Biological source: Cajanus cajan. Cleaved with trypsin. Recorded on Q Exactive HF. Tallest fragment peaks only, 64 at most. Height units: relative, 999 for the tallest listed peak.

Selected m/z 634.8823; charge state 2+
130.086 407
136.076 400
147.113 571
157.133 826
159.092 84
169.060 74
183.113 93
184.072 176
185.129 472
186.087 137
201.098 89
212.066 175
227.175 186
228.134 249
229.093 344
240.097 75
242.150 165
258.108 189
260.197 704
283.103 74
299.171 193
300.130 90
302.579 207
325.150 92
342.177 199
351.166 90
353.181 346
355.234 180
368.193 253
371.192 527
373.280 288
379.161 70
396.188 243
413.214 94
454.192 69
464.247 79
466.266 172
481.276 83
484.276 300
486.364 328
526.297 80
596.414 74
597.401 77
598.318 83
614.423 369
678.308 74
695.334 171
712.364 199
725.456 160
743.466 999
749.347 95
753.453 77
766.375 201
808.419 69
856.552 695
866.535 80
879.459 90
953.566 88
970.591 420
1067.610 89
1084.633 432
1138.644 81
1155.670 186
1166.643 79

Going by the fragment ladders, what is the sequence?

The precursor is at m/z 634.8823, its charge is 2+, and its neutral mass is 1267.750 Da.

y series | from C-terminus | start H2O + H+ (19.018):
y1 147.113: +128.095 = K
y2 260.197: +113.084 = L/I
y3 373.280: +113.083 = L/I
y4 486.364: +113.084 = L/I
y5 614.423: +128.059 = Q
y6 743.466: +129.043 = E
y7 856.552: +113.086 = L/I
y8 970.591: +114.039 = N
y9 1084.633: +114.042 = N
y10 1155.670: +71.037 = A
From the final y ion to the full peptide (MH+): 113.09 = L/I

b ions, from the N-terminus, starting at a proton (1.007):
b2 185.129: +184.122 = maybe A + L/I; order not shown
b3 299.171: +114.042 = N
b4 413.214: +114.043 = N
b5 526.297: +113.083 = L/I

Match: LANNLEQLILK, calculated mass 1267.750 Da. The mass differences alone cannot distinguish L from I.

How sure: 99%
Annotation: 130.086 -> y(1)-NH3, 147.113 -> y(1), 157.133 -> a(2), 185.129 -> b(2), 186.087 -> AN internal, 201.098 -> NN-CO internal, 227.175 -> LI internal, 228.134 -> NL internal, 229.093 -> NN internal, 240.097 -> EQ-H2O internal, 242.150 -> QL internal, 258.108 -> EQ internal, 260.197 -> y(2), 299.171 -> b(3), 300.130 -> ANN internal, 342.177 -> NNL internal, 353.181 -> LEQ-H2O internal, 355.234 -> QLI internal, 371.192 -> LEQ internal, 373.280 -> y(3), 396.188 -> b(4)-NH3, 413.214 -> b(4), 484.276 -> LEQL internal, 486.364 -> y(4), 526.297 -> b(5), 597.401 -> y(5)-NH3, 614.423 -> y(5), 725.456 -> y(6)-H2O, 743.466 -> y(6), 766.375 -> b(7)-NH3, 856.552 -> y(7), 879.459 -> b(8)-NH3, 953.566 -> y(8)-NH3, 970.591 -> y(8), 1067.610 -> y(9)-NH3, 1084.633 -> y(9), 1138.644 -> y(10)-NH3, 1155.670 -> y(10)